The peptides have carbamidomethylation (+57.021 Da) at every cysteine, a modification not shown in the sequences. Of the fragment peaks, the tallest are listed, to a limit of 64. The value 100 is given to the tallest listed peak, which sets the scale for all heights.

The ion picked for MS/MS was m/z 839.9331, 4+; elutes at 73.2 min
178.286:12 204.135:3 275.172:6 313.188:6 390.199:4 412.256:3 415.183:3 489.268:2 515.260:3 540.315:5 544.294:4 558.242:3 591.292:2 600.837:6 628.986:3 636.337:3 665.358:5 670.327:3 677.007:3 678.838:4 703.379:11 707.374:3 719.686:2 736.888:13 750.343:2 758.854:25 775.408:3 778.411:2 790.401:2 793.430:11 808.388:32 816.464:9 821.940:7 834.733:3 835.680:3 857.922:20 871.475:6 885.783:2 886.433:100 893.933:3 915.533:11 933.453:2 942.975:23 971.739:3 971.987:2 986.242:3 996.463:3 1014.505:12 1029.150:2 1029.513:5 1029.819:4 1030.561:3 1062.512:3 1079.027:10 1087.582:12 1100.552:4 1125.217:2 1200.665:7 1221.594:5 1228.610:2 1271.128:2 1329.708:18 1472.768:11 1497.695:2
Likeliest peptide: IAQVQYLVDGLEE[+14.0157]IGVVCQQAGGHAAFVDAGK (confidence 0.90)
Modifications: methylation on E13 | Calculated monoisotopic mass: 3355.6871 Da | Mass error: +4.8 ppm | Cleavages seen: 26 of 31 | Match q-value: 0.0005
What each peak is: 204.135 y2 | 275.172 y3 | 313.188 b3 | 390.199 y4 | 412.256 b4 | 415.183 int. DGLE | 489.268 y5 | 515.260 y11^2 | 540.315 b5 | 591.292 y18^3 | 628.986 y19^3 | 636.337 y6 | 670.327 y14-17^2 | 678.838 y14^2 | 703.379 b6 | 707.374 y7 | 719.686 y21^3 | 750.343 y15-17^2 | 758.854 y15^2 | 778.411 y8 | 808.388 y16^2 | 816.464 b7 | 835.680 parent-17^4 | 857.922 y17^2 | 886.433 y18^2 | 915.533 b8 | 942.975 y19^2 | 1014.505 y20^2 | 1029.513 y11 | 1030.561 b9 | 1079.027 y21^2 | 1087.582 b10 | 1100.552 y12 | 1200.665 b11 | 1221.594 y24^2 | 1228.610 y13 | 1271.128 y25^2 | 1329.708 b12 | 1472.768 b13

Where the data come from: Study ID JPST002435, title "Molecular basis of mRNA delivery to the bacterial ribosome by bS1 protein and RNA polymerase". Sampled organism(s): Escherichia coli. The sample: fraction: peptide SEC fraction 5. Proteolysis was carried out with trypsin. The instrument was Orbitrap Fusion Lumos, and the fragmentation method was HCD.